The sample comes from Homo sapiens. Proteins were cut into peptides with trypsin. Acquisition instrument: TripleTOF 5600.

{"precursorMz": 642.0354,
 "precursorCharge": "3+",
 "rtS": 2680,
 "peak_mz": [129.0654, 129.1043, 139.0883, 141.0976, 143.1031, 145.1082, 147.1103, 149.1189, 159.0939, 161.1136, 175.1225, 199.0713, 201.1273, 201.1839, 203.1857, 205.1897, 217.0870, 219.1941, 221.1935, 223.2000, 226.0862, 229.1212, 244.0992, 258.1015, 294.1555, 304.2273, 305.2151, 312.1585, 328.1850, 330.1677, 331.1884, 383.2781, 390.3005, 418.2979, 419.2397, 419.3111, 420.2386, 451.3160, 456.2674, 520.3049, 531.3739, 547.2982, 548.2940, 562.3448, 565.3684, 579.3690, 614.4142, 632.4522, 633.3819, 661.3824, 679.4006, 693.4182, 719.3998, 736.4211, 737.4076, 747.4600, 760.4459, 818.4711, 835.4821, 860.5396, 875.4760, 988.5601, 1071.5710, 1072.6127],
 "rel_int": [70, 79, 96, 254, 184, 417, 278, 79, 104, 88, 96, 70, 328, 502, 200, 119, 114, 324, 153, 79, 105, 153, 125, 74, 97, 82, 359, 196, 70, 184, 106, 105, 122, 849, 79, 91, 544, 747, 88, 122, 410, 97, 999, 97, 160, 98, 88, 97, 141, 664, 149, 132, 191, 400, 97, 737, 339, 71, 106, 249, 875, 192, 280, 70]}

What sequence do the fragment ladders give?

With m/z 642.0354 and charge 3+, the precursor has a neutral mass of 1923.084 Da.

y series | from C-terminus | start H2O + H+ (19.018):
y1 451.3160: +432.2982 = K(+304.21)
y2 565.3684: +114.0524 = N
y3 679.4006: +114.0322 = N
y4 736.4211: +57.0205 = G
y5 835.4821: +99.0610 = V
Interval from the last y ion to the full peptide (MH+): 1088.61 = a gap, not read here

Beginning at a proton (1.007), read the b ions from the N-terminus:
b1 420.2386: +419.2313 = D with the terminal +304.21
b2 548.2940: +128.0554 = Q
b3 661.3824: +113.0884 = L/I
b4 760.4459: +99.0635 = V
b5 875.4760: +115.0301 = D
b6 988.5601: +113.0841 = L/I

Given the precursor mass, the b ion at 988.5601 and the y ion at 835.4821 break bonds that are 101.06 apart: T

The matched peptide is [iTRAQ8plex]-DQIVDLTVGNNK[iTRAQ8plex], calculated mass 1923.089 Da. The steps do not tell L from I, so the letters chosen there are not shown by the ladders.

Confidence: 99%
Peaks accounted for: 328.1850 [IVD internal] | 420.2386 [b1] | 451.3160 [y1] | 520.3049 [a2] | 548.2940 [b2] | 565.3684 [y2] | 633.3819 [a3] | 661.3824 [b3] | 679.4006 [y3] | 719.3998 [y4-NH3] | 736.4211 [y4] | 760.4459 [b4] | 818.4711 [y5-NH3] | 835.4821 [y5] | 875.4760 [b5] | 988.5601 [b6]